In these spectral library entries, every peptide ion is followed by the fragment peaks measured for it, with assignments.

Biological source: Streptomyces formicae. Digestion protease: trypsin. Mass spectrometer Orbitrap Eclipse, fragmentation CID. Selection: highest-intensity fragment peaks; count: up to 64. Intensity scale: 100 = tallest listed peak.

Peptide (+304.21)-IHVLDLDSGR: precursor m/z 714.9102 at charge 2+
305.184 6%
319.152 67%
320.059 3%
327.160 3%
390.263 17%
418.302 40% (b1)
434.144 3%
451.308 3%
506.272 3% (y9^2+)
547.296 83% (y5)
548.317 7%
555.325 17%
555.838 7% (b7^2+)
556.422 3%
626.406 3% (a3)
627.830 3% (b9^2+)
654.431 19% (b3)
661.544 3%
661.979 4%
662.345 10%
663.335 5%
674.585 4%
675.884 4%
679.774 11%
680.211 20%
684.904 12%
685.525 3%
688.440 10%
688.993 6%
693.391 3%
693.833 3%
694.351 5%
697.138 3%
697.910 3%
702.918 3%
705.924 17% (precursor-H2O^2+)
706.450 3%
767.513 12% (b4)
775.401 19% (y7)
874.463 14% (y8)
875.392 3%
882.536 85% (b5)
883.508 12%
993.828 4%
994.479 3% (y9-NH3)
995.584 7% (b6)
1011.495 81% (y9)
1012.535 13%
1110.623 100% (b7)
1111.578 14%
1124.594 6%
1197.687 3% (b8)
1199.604 6%
1254.620 5%
1256.642 3%
1267.705 18%
1268.674 33%
1269.621 13%
1270.647 22%
1271.645 46%
1272.633 18%
1273.651 37%
1274.614 24%
1298.603 3%
Reliability: 99%

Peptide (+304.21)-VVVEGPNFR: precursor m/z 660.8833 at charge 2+
230.206 3%
305.163 7% (y2-NH3)
322.172 2%
376.266 11%
404.203 28%
404.778 3%
451.164 3%
503.395 20%
516.318 3%
533.278 4% (y4)
550.314 2%
556.256 3%
573.189 6%
573.653 4%
590.308 100% (y5)
591.291 11%
602.390 20%
603.386 4%
608.645 3%
617.476 2%
625.991 38%
630.429 6%
634.355 6%
634.704 11%
635.080 9%
639.509 5%
639.958 6%
642.753 3%
643.250 9%
643.679 3%
644.096 4%
645.707 4%
651.839 18%
652.226 8%
652.539 10%
654.677 2%
702.386 3%
703.400 3%
715.803 2%
719.348 9% (y6)
730.391 2%
731.460 82% (b4)
732.408 7%
765.512 3%
788.493 13% (b5)
818.424 17% (y7)
819.470 3%
917.472 52% (y8)
918.363 7%
988.581 2%
999.582 8% (b7)
1016.530 5%
1088.472 3%
1091.604 11%
1143.570 3%
1146.578 15%
1147.564 3%
1159.602 11%
1160.589 49%
1162.573 18%
1163.606 70%
1164.581 46%
1165.608 37%
1167.482 6%
Reliability: 99%